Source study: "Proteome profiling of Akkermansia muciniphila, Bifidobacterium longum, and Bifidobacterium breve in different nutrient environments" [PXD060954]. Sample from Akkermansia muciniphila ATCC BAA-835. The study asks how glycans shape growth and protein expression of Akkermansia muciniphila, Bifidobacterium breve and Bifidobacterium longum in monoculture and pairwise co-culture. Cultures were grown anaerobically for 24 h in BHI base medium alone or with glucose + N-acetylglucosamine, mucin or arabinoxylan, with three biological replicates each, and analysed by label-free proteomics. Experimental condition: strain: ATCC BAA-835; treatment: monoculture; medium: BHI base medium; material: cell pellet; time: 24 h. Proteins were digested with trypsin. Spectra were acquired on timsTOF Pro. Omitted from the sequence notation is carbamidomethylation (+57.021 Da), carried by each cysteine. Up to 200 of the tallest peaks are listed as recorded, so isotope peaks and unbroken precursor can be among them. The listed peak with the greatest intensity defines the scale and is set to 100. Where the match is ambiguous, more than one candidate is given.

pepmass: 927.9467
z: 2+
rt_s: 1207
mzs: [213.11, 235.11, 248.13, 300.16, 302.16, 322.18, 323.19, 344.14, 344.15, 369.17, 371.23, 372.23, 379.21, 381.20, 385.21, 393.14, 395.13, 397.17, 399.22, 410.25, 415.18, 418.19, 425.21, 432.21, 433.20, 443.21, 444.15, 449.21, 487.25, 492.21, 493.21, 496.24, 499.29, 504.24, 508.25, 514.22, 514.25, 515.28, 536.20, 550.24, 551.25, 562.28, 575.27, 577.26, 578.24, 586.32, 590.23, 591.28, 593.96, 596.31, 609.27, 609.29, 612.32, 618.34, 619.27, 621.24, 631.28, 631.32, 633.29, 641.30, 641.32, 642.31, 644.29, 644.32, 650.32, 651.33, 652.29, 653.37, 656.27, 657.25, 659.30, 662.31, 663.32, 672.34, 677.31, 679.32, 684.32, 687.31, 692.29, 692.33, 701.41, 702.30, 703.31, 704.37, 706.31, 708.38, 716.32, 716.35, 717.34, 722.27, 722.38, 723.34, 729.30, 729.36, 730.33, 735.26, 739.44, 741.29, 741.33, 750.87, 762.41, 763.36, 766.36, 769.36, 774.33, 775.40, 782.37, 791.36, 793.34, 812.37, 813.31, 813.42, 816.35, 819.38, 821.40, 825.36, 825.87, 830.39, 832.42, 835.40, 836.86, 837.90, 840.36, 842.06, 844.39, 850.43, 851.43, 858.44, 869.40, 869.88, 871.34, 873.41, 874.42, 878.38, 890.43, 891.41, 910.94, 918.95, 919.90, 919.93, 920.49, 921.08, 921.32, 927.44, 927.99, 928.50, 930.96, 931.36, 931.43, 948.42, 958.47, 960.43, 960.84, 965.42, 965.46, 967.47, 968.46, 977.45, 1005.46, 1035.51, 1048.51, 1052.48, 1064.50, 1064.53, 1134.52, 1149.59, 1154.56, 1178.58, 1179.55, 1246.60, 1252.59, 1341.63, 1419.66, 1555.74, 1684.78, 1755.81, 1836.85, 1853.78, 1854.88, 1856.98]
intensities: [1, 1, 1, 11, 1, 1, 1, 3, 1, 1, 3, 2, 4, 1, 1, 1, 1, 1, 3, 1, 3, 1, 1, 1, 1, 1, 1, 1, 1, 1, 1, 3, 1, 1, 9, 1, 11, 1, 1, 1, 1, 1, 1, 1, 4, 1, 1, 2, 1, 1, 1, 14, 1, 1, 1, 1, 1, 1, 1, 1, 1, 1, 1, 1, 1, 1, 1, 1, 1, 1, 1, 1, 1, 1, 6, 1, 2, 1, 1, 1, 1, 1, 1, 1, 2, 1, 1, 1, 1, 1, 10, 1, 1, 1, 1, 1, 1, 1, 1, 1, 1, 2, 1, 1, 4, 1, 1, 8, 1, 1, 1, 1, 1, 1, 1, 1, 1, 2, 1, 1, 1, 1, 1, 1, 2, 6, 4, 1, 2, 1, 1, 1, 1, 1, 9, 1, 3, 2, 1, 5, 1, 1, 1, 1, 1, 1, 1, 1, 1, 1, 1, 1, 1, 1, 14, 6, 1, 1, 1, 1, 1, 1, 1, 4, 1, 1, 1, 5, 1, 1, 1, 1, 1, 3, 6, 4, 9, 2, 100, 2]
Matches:
1) VAEVDYNVDQLTEGFR (prob. 99%)
Modified residues: none
Monoisotopic mass: 1853.8796 Da
Precursor mass error: -0.4 ppm
Explained intensity: 65%
Bonds covered: 14 of 15
From protein: Glutamine-dependent NAD(+) synthetase (nadE, B2UPI0)
Protein's organism: Akkermansia muciniphila
Marked peaks: 322.18 (y2), 379.21 (y3), 508.25 (y4), 609.29 (y5), 722.38 (y6), 850.43 (y7), 965.46 (y8), 1064.53 (y9), 1178.58 (y10), 1341.63 (y11), 1555.74 (y13), 1684.78 (y14), 1755.81 (y15), 300.16 (b3), 399.22 (b4), 514.25 (b5), 677.31 (b6), 791.36 (b7), 890.43 (b8), 1005.46 (b9), 1246.60 (b11), 591.28 (y5-H2O), 704.37 (y6-H2O), 832.42 (y7-H2O), 662.31 (y11-H2O^2), 769.36 (y13-H2O^2), 869.40 (y15-H2O^2), 496.24 (b5-H2O), 659.30 (b6-H2O), 774.33 (b7-NH3), 873.41 (b8-NH3), 371.23 (a4), 763.36 (a7), 977.45 (a9), 918.95 (parent-H2O^2), 1854.88 (parent), 393.14 (int DYN), 415.18 (int AEVD), 492.21 (int VDYN), 851.43 (y7 isotope)